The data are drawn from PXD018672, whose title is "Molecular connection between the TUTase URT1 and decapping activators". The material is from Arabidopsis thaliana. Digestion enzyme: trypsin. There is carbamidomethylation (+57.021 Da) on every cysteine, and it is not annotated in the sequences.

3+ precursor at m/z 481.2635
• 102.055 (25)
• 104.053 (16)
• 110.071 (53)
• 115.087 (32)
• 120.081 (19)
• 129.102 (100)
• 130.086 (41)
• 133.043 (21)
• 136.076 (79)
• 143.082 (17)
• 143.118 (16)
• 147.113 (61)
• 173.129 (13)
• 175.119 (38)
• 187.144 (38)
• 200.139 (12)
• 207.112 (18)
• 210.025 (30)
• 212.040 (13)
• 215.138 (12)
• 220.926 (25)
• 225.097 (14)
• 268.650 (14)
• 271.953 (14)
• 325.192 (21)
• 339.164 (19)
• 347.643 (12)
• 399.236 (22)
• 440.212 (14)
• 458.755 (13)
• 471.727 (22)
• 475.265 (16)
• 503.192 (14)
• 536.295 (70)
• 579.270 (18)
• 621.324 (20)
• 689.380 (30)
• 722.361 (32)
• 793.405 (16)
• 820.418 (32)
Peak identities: 147.113: y1 +K, 621.324: y6, 722.361: y7 +T, 793.405: y8 +A, 399.236: b3 +RIE, 536.295: b4 +H, 268.650: b4(2+), 325.192: b5(2+) +L, 129.102: y1-H2O, 130.086: y1-NH3, 475.265: precursor-H2O(3+), 102.055: immonium E, 110.071: immonium H
Candidate: RIEHLATSTANTK, probability 0.99
Mods: none
Elemental formula: C60H104N20O21
Calculated monoisotopic mass: 1440.7685 Da
Mass error: +0.1 ppm
Share of listed intensity explained: 45%
Backbone bonds with an ion: 6 of 12
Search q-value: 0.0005
Order taken from the database: R1-E3, S8-T12